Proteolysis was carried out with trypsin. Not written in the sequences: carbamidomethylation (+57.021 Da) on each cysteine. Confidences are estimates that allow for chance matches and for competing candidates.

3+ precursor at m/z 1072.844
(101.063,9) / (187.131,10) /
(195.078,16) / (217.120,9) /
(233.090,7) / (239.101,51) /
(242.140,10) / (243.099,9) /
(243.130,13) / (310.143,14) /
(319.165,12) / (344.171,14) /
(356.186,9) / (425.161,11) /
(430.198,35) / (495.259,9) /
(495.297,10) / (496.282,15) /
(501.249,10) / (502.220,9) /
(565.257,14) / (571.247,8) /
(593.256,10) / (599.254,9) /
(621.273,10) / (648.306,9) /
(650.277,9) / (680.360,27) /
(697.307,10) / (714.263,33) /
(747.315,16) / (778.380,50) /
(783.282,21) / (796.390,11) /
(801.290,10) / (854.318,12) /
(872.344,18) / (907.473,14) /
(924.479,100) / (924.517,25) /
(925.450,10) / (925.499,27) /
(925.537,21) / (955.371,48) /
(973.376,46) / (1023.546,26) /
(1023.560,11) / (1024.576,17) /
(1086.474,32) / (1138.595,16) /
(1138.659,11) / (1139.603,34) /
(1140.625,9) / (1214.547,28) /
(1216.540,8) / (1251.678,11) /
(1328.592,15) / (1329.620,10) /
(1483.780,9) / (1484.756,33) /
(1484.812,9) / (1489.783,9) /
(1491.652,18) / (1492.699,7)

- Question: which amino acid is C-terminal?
  K, lysine.

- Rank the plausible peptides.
  THADSSDSATLQNYIETMLDVPFGQYGKK - very strong

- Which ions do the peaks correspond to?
  495.297 y4; 680.360 y6; 924.479 y8; 1023.560 y9; 1138.595 y10; 1251.678 y11; 1483.780 y13; 599.254 b6; 714.263 b7; 801.290 b8; 872.344 b9; 973.376 b10; 1086.474 b11; 1214.547 b12; 1328.592 b13; 1491.652 b14; 907.473 y8-NH3; 783.282 b8-H2O; 854.318 b9-H2O; 955.371 b10-H2O; 571.247 a6

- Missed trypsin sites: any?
  Count: 1. Location: after K28.

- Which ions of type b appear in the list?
  b6, b7, b8, b9, b10, b11, b12, b13 and b14.